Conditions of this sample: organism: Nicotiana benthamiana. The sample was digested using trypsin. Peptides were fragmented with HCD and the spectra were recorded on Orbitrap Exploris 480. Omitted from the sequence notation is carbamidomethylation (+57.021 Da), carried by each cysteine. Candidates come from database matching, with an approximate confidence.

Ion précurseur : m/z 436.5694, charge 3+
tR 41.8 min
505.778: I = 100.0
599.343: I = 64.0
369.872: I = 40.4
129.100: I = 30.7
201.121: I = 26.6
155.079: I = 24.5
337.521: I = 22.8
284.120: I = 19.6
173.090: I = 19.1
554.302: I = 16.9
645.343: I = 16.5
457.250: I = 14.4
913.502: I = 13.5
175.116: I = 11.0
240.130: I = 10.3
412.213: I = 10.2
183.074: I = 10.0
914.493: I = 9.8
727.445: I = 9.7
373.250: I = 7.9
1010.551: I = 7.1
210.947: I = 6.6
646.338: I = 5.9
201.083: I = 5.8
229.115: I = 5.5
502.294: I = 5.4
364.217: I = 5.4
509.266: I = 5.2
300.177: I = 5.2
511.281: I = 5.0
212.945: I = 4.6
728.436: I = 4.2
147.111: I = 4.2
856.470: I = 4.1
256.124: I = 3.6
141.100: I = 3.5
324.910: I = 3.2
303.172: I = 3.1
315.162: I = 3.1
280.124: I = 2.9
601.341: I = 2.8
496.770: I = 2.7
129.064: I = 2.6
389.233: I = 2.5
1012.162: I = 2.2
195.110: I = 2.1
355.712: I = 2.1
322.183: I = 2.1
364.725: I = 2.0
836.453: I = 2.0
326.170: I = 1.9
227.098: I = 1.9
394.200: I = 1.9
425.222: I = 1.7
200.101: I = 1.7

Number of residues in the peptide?
A total of 12 residues.

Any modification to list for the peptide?
No modification to report.

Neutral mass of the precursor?
Using (m/z − 1.00728) × 3, the mass is 1306.686 Da.

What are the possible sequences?
EAPPGEKPEVVR
Conf.: 99%

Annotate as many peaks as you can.
155.079 PG internal | 173.090 a2 | 175.116 y1 | 183.074 b2-H2O | 195.110 PP internal | 201.083 b2 | 201.121 EV-CO internal | 227.098 PE internal | 229.115 EV internal | 280.124 b3-H2O | 284.120 PGE internal | 300.177 y5++ | 315.162 GEK internal | 337.521 y9+++ | 355.712 y6-NH3++ | 364.217 y6++ | 369.872 y10+++ | 373.250 y3 | 412.213 PGEK internal | 457.250 y8++ | 496.770 y9-H2O++ | 502.294 y4 | 505.778 y9++ | 509.266 PPGEK internal | 554.302 y10++ | 599.343 y5 | 727.445 y6 | 856.470 y7 | 913.502 y8 | 1010.551 y9